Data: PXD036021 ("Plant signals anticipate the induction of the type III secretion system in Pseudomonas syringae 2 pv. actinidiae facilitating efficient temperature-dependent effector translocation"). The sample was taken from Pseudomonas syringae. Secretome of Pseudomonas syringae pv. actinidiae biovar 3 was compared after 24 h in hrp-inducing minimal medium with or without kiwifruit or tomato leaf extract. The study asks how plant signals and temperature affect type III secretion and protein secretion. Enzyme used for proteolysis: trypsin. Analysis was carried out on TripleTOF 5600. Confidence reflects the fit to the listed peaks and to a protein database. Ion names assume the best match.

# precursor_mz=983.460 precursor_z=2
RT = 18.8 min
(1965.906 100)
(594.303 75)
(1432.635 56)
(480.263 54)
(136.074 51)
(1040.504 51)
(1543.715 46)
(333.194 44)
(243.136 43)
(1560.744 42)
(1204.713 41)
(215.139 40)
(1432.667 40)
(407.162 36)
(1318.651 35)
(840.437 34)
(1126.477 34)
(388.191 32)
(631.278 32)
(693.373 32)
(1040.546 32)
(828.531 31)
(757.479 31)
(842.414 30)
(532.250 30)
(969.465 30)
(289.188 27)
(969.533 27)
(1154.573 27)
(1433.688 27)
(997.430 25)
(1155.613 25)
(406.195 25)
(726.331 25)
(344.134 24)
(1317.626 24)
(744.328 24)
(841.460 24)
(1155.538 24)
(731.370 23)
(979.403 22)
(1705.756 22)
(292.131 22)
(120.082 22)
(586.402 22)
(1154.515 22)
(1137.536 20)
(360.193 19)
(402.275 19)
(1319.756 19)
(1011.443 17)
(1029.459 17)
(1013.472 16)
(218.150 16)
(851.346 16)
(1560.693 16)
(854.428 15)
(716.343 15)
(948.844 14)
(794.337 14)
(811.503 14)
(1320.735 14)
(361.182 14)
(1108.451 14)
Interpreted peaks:
- precursor, 1965.906
- y4, 594.303
- y3, 480.263
- imm Y, 136.074
- y8, 1040.504
- y12-17, 1543.715
- y2, 333.194
- b2, 243.136
- a2, 215.139
- y11, 1432.667
- y6, 840.437
- b9, 1126.477
- b3-18, 388.191
- b5-18, 631.278
- y5, 693.373
- y7, 969.465
- y9, 1154.573
- b8, 997.430
- b3, 406.195
- y10, 1317.626
- b8-18, 979.403
- y13-18, 1705.756
- int YQ, 292.131
- imm F, 120.082
- y9-17, 1137.536
- y12, 1560.693
- b6-18, 794.337
- b9-18, 1108.451
Plausible peptides:
1. ELYQDYNAEFVNFWK	99%
Chemical formula: C94H124N20O27
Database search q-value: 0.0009
Order not fixed by the main ion series: E1-L2, W14-K15